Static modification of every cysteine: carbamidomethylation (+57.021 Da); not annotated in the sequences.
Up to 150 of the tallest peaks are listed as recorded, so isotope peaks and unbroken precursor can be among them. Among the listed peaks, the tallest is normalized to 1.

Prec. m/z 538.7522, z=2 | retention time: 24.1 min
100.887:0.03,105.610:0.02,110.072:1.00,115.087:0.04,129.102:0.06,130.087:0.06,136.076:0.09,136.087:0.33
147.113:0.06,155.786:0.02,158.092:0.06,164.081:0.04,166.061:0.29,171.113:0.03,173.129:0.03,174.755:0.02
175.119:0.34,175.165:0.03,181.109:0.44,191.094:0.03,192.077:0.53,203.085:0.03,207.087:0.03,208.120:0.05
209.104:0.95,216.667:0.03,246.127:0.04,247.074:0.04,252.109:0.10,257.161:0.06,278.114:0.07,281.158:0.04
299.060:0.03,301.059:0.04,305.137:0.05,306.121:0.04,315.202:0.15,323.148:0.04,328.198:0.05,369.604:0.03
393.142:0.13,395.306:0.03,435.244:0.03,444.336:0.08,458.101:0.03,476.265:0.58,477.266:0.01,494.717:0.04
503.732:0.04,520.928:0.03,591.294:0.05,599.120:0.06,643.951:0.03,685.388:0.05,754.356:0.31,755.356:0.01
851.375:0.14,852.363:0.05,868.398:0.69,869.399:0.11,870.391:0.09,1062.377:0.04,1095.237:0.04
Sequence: AHNYDMAVR [99%]
Precursor mass error: +2.7 ppm | Share of listed intensity explained: 68% | Bonds covered: 5 of 8 | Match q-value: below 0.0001 | Protein: Ion-translocating oxidoreductase complex subunit C (rnfC, A0A0B7GX01) | Residues: 399-407 | Residues the ladder does not order: A1-H2, M6-V8
Annotation:
110.072  imm. H
209.104  b2
868.398  y7
476.265  y4
181.109  a2
175.119  y1
754.356  y6
851.375  y7-NH3
393.142  int NYD
869.399  y7 M+1
252.109  int HN
136.076  imm. Y
278.114  int NY
158.092  y1-NH3
257.161  y2-NH3
591.294  y5
328.198  y3-NH3
305.137  b3-H2O
323.148  b3
247.074  int DM
306.121  b3-NH3
494.717  y8-NH3^2
191.094  b2-H2O
171.113  int AV
203.085  int MA
477.266  y4 M+1
755.356  y6 M+1

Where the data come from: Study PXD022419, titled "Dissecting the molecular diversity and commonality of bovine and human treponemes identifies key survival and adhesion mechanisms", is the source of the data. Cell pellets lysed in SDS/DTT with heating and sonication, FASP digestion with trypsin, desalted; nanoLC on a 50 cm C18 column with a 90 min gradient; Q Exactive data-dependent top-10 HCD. Sample conditions: material: cell pellet. Peptides were produced with trypsin as the protease. Source instrument: Q Exactive.